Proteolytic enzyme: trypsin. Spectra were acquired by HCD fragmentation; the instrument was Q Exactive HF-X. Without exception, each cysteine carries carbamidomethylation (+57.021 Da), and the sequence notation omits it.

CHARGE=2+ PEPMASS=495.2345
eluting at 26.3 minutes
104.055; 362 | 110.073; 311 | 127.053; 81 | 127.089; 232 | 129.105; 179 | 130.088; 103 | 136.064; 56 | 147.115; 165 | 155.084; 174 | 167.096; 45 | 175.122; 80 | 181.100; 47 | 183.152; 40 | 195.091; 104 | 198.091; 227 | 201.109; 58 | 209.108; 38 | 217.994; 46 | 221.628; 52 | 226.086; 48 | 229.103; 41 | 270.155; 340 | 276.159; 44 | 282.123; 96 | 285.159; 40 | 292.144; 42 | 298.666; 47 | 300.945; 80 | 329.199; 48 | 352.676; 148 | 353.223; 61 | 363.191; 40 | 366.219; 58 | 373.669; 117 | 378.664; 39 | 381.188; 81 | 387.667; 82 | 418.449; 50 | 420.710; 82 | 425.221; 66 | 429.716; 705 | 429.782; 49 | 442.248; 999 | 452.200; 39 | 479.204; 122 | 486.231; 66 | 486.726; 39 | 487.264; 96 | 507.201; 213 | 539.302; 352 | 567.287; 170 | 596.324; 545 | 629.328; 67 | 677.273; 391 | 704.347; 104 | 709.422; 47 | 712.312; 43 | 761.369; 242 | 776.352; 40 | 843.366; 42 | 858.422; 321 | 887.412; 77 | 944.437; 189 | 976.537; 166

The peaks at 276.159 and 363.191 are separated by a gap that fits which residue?
A gap of 87.032 fits serine (S), residue mass 87.032.

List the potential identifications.
MPGHGFSEK
Estimated probability: 99%

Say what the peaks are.
y1 +K	147.115
y2 +E	276.159
y3 +S	363.191
y5 +GF	567.287
y6 +H	704.347
y6^2	352.676
y7 +G	761.369
y7^2	381.188
y8 +P	858.422
y8^2	429.716
b2 +MP	229.103
b8	843.366
y1-18	129.105
y1-17	130.088
y8-18^2	420.710
a2	201.109
prec-18^2	486.231
prec-17^2	486.726
internal PGH	292.144
imm. M	104.055
imm. H	110.073

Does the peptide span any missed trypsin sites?
Missed sites: 0.

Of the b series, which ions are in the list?
b2 and b8.